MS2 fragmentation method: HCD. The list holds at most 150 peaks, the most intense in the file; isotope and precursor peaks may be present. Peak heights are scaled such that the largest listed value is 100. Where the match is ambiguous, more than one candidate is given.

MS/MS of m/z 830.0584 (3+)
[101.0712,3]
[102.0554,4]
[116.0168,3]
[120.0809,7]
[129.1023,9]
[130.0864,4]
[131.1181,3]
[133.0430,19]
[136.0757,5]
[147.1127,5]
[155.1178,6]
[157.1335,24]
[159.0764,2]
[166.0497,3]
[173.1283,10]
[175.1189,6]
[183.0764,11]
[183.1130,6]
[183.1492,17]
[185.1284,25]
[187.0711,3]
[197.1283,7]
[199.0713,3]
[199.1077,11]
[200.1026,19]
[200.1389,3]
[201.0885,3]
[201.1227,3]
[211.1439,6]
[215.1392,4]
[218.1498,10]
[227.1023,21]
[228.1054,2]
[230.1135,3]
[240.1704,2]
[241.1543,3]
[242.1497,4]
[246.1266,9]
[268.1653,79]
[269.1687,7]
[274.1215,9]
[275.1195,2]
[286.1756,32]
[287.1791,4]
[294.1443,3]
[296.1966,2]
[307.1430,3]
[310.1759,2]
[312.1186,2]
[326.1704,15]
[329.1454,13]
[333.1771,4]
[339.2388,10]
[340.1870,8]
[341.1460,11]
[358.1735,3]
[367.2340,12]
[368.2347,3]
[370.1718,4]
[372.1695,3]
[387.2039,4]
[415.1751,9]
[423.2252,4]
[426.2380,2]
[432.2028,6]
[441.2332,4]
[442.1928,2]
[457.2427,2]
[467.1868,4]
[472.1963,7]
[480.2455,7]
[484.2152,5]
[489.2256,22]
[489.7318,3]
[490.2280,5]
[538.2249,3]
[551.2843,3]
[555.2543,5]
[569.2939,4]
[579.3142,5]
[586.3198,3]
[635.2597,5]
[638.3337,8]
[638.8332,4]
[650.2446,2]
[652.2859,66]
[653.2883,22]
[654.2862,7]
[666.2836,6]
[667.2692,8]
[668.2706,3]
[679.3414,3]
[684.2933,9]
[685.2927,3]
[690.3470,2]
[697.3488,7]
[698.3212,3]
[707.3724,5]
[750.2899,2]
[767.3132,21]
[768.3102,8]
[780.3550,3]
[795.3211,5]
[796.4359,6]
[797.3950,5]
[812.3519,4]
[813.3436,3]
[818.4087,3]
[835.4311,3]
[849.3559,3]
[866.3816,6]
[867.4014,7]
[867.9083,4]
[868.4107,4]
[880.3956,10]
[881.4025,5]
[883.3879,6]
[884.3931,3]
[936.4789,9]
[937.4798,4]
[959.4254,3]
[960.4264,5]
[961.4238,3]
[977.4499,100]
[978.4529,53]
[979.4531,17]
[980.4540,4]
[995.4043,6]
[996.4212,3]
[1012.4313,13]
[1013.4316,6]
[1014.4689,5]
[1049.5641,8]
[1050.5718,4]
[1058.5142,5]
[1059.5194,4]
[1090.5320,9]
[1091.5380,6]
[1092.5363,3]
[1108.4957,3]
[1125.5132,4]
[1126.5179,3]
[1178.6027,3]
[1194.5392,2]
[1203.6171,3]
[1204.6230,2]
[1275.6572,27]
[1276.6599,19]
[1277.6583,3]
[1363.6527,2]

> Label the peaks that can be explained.
175.12 = y1 +R, 432.20 = y3 +PC(cam), 489.23 = y4 +G, 652.29 = y5 +Y, 767.31 = y6 +D, 880.40 = y7 +L, 977.45 = y8 +P, 1090.53 = y9 +L, 1203.62 = y10 +L, 1363.65 = y11 +C(cam), 200.10 = b2 +AQ, 329.15 = b3 +E, 812.35 = b8, 883.39 = b9 +A, 1012.43 = b10 +E, 1125.51 = b11 +I, 415.18 = y3-NH3, 472.20 = y4-NH3, 635.26 = y5-NH3, 750.29 = y6-NH3, 960.43 = y8-NH3, 183.08 = b2-NH3, 312.12 = b3-NH3, 795.32 = b8-NH3, 995.40 = b10-NH3, 1108.50 = b11-NH3, 326.17 = int PLD, 370.17 = int PTGN, 387.20 = int IC(cam)L, 484.22 = int PTGNN, 555.25 = int PTGNNA, 101.07 = imm Q, 102.06 = imm E, 133.04 = imm C(cam), 136.08 = imm Y, 490.23 = y4 iso1, 653.29 = y5 iso1, 654.29 = y5 iso2, 768.31 = y6 iso1, 881.40 = y7 iso1, 884.39 = b9 iso1, 961.42 = y8-NH3 iso1, 978.45 = y8 iso1, 979.45 = y8 iso2, 980.45 = y8 iso3, 1013.43 = b10 iso1, 1091.54 = y9 iso1, 1092.54 = y9 iso2, 1126.52 = b11 iso1, 1204.62 = y10 iso1

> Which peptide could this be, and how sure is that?
AQEPTGNNAEIC(cam)LLPLDYGPC(cam)R (99%)

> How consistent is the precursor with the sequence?
The theoretical value, m/z 830.0580, yields a relative error of +0.5 ppm.

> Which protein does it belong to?
Tissue factor pathway inhibitor 2 (TFPI2, P48307), residues 25 to 46.